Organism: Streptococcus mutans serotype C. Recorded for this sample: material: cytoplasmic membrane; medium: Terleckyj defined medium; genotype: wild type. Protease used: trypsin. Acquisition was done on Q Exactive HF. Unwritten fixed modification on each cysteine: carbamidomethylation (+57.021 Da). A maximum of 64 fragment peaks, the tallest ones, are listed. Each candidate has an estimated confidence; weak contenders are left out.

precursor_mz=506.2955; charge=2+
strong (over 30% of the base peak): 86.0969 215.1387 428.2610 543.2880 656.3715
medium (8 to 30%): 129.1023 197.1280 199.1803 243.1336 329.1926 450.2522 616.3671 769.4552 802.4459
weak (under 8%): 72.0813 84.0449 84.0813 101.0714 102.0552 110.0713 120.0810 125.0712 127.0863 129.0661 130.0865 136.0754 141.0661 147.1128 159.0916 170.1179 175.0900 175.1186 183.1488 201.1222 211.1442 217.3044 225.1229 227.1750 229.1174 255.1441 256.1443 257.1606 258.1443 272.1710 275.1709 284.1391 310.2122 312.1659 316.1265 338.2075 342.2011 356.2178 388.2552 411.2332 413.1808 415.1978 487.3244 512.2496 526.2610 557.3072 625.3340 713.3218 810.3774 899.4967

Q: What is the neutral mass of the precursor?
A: 1010.576 Da, calculated as (m/z − 1.00728) × 2.

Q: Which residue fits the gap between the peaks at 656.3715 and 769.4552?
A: A difference of 113.0837 is observed; it matches leucine or isoleucine (L/I), residue mass 113.0841.

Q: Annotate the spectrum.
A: immonium V (72.08) | immonium E-H2O (84.04) | immonium L/I (86.10) | a1 (102.06) | y1 (175.12) | int(LI-CO) (199.18) | int(LD-CO) (201.12) | a2 (215.14) | b2-H2O (225.12) | int(LI) (227.18) | int(LD) (229.12) | b2 (243.13) | y2-NH3 (255.14) | y2 (272.17) | y3-NH3 (312.17) | y3 (329.19) | b3-H2O (338.21) | int(ILD) (342.20) | b3 (356.22) | y4-NH3 (411.23) | y4 (428.26) | y5-NH3 (526.26) | y5 (543.29) | y6 (656.37) | y7 (769.46)

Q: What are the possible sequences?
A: ELILDVGPR, probability 99%
Likely interfering peptide: IPWEVLQK (2+, m/z 506.79): y1 (147.11) | b2 (211.14) | y2 (275.17) | y3 (388.26) | y4 (487.32) | y5 (616.37) | b5 (625.33) | y6 (802.45) | y7 (899.50)